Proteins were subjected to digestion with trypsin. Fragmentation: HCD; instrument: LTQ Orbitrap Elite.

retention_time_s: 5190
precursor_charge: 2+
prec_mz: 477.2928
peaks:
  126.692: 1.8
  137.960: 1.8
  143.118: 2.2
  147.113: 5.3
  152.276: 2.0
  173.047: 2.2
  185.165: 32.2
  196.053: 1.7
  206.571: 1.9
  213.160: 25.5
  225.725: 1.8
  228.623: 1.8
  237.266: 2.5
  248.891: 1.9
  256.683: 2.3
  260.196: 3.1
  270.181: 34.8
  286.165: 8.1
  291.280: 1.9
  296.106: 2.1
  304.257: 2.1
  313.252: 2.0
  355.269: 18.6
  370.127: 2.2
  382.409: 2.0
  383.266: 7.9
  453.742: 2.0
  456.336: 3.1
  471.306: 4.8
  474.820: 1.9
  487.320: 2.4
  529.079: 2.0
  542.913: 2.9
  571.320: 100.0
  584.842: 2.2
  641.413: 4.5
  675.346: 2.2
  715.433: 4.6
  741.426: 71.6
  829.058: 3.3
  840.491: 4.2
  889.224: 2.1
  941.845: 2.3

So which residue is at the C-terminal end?
Arginine, symbol R.

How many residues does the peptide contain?
8 residues long.

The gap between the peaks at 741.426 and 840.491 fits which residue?
The difference is 99.065, which corresponds to valine (V), residue mass 99.068.

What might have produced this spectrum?
LVGIPAK(succ)R - 0.90

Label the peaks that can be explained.
571.32 [y4+]; 286.17 [y4++]; 741.43 [y6+ +GI]; 840.49 [y7+ +V]; 213.16 [b2+ +LV]; 270.18 [b3+ +G]; 383.27 [b4+ +I]; 185.17 [a2+]; 355.27 [a4+]

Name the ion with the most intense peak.
Peak m/z 571.320 -> y4+: the last 4 residues (PAKR), charge 1+.

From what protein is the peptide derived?
Import motor subunit, mitochondrial (SSC1, P0CS90), residues 77 to 84.